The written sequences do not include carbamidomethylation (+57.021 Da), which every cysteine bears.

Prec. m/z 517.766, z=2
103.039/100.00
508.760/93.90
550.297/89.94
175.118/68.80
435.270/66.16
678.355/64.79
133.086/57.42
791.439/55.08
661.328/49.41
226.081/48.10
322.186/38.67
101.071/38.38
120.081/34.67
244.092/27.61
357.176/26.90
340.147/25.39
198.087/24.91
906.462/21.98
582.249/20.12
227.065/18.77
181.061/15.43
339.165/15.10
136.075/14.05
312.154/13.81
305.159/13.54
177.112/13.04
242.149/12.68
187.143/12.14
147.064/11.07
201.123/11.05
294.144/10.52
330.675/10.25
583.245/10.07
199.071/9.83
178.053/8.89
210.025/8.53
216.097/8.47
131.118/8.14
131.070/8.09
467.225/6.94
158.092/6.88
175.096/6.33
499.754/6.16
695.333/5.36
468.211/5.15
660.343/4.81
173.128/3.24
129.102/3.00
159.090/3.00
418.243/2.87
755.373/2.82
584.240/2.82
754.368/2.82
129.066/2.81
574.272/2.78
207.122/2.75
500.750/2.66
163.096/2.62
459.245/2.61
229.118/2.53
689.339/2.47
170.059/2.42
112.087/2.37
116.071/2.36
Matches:
1. QDLQDLFR (99%)
Formula: C45H71N13O15; Bond coverage: 7 of 7; Organism: Mus musculus
Peak identities: a1 101.071, imm(R-NH3) 112.087, imm(F) 120.081, y1-NH3 158.092, y1 175.118, internal DL-CO 201.123, a2 216.097, b2-H2O 226.081, b2-NH3 227.065, internal DL 229.118, internal LQ 242.149, b2 244.092, y2-NH3 305.159, y2 322.186, y5-H2O++ 330.675, b3-H2O 339.165, b3-NH3 340.147, b3 357.176, y3-NH3 418.243, y3 435.270, b4-H2O 467.225, b4-NH3 468.211, precursor-H2O++ 508.760, y4 550.297, b5-H2O 582.249, y5-H2O 660.343, y5-NH3 661.328, y5 678.355, b6-H2O 695.333, y6 791.439, y7 906.462

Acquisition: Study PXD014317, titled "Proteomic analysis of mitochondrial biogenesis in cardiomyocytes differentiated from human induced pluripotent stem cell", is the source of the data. Organisms in this study: Homo sapiens and Mus musculus. Digested with trypsin. Data were collected on Q Exactive.